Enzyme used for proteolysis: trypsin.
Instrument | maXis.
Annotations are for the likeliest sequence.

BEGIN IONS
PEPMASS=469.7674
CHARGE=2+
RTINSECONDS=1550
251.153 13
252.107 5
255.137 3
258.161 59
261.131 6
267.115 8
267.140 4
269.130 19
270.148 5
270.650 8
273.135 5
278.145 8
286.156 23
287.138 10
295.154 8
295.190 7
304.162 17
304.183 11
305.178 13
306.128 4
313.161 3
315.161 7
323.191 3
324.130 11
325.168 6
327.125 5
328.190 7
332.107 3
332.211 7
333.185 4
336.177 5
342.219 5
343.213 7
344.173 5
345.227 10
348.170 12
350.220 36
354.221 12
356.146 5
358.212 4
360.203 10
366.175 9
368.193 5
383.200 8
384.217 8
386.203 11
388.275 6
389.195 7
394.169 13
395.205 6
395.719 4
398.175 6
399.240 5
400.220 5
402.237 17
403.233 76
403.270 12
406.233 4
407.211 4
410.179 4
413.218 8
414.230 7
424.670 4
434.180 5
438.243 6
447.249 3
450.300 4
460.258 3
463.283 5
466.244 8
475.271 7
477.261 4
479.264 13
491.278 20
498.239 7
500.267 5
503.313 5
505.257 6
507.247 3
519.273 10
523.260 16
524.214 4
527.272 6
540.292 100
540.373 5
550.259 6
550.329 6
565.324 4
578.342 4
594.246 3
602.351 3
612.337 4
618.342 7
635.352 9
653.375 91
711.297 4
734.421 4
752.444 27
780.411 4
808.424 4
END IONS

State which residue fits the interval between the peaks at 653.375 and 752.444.
The spacing of 99.069 matches valine (V), whose residue mass is 99.068.

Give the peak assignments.
304.162,y2 +ER
403.233,y3 +V
540.292,y4 +H
270.650,y4^2
653.375,y5 +I
752.444,y6 +V
286.156,b2 +WV
399.240,b3 +I
287.138,y2-17
386.203,y3-17
523.260,y4-17
258.161,a2
251.153,internal IH
350.220,internal VIH
479.264,internal IHVE

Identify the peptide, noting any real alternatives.
WVIHVER
Match probability: 0.99

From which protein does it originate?
Predicted protein (F2EAU8), residues 77 to 83.

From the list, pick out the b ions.
b2 and b3.

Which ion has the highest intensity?
At m/z 540.292: y4, corresponding to the last 4 residues (HVER), charge 1+.